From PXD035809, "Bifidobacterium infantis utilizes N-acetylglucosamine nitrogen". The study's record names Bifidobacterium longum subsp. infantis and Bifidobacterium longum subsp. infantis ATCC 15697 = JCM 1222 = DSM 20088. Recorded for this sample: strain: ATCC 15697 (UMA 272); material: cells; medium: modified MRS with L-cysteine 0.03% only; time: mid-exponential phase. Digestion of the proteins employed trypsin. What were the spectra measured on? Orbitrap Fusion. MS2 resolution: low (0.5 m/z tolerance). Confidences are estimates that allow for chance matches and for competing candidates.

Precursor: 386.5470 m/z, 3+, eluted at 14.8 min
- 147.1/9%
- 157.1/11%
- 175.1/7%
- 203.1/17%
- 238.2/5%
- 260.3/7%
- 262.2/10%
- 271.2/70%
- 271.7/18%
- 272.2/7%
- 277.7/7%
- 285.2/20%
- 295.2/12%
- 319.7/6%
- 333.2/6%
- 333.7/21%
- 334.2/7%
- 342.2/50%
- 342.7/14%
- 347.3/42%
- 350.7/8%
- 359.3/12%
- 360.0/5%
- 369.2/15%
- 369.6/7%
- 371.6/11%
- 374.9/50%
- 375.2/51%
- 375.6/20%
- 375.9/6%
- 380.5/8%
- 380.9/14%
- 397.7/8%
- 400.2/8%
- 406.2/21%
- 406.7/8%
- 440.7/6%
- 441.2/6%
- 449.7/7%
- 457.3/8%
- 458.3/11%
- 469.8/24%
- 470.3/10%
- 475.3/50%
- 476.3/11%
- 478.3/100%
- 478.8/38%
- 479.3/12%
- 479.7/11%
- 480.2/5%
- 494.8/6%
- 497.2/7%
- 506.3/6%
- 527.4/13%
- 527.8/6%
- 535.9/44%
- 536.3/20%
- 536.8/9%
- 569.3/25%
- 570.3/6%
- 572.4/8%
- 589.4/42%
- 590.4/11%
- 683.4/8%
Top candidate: SDRPLNQSIK (prob. 99%)
PTMs: none | Chemical formula: C48H84N16O17 | Monoisotopic mass: 1156.6200 Da | Precursor mass error: -0.7 ppm | Intensity explained: 49% | From protein: CTP synthase (pyrG, Q8G5X7) | Observed mass: 1156.619 Da
What each peak is: 147.1 -> y(1), 260.3 -> y(2), 347.3 -> y(3), 475.3 -> y(4), 238.2 -> y(4)^2+, 589.4 -> y(5), 295.2 -> y(5)^2+, 400.2 -> y(7)^2+, 478.3 -> y(8)^2+, 535.9 -> y(9)^2+, 203.1 -> b(2), 359.3 -> b(3), 569.3 -> b(5), 285.2 -> b(5)^2+, 683.4 -> b(6), 342.2 -> b(6)^2+, 406.2 -> b(7)^2+, 449.7 -> b(8)^2+, 506.3 -> b(9)^2+, 457.3 -> y(4)-H2O, 458.3 -> y(4)-NH3, 572.4 -> y(5)-NH3, 175.1 -> a(2), 476.3 -> y(4) 13C, 570.3 -> b(5) 13C, 590.4 -> y(5) 13C